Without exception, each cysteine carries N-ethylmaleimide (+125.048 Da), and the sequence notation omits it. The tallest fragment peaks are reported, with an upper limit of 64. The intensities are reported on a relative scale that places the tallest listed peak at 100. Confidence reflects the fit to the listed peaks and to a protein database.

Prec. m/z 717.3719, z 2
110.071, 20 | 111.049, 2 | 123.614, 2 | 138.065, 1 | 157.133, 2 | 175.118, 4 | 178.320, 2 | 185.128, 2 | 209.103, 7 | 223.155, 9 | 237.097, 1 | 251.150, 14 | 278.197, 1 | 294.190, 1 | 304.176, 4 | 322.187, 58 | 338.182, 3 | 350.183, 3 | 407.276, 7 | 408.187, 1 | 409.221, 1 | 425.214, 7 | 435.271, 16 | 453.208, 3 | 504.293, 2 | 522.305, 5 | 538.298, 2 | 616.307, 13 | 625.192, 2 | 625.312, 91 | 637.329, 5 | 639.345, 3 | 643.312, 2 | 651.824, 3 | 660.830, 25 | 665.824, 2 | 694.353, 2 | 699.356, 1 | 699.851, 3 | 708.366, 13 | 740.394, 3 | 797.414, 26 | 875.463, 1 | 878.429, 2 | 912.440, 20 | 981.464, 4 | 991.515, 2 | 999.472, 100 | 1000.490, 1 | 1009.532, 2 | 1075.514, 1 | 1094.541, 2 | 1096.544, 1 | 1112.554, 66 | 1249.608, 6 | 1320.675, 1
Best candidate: IAHLSDGTTISYR 99%
Precursor error: -1.3 ppm; Bonds covered: 12 of 12; Neutral mass: 1432.729 Da
Peak annotations: 110.07 H immonium, 157.13 a2, 175.12 y1, 185.13 b2, 209.10 internal AH, 223.16 internal HL-CO, 251.15 internal HL, 294.19 a3, 304.18 b3-H2O, 322.19 b3, 338.18 y2, 407.28 a4, 408.19 y3-NH3, 409.22 internal AHLS, 425.21 y3, 435.27 b4, 453.21 internal HLSD, 504.29 b5-H2O, 522.31 b5, 538.30 y4, 616.31 y11-H2O 2+, 625.31 y11 2+, 637.33 b6, 639.35 y5, 651.82 y12-H2O 2+, 660.83 y12 2+, 694.35 b7, 708.37 precursor-H2O 2+, 740.39 y6, 797.41 y7, 878.43 b9-H2O, 912.44 y8, 981.46 y9-H2O, 991.52 b10-H2O, 999.47 y9, 1009.53 b10, 1094.54 y10-H2O, 1112.55 y10, 1249.61 y11

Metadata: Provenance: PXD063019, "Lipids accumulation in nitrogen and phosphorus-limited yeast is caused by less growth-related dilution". Species in the dataset: Yarrowia lipolytica and Rhodotorula toruloides. Sample details: strain: IFO0880; material: cells; method: label-free data-dependent acquisition, Orbitrap Fusion Lumos. Digest: trypsin. Precursor fragmentation: HCD.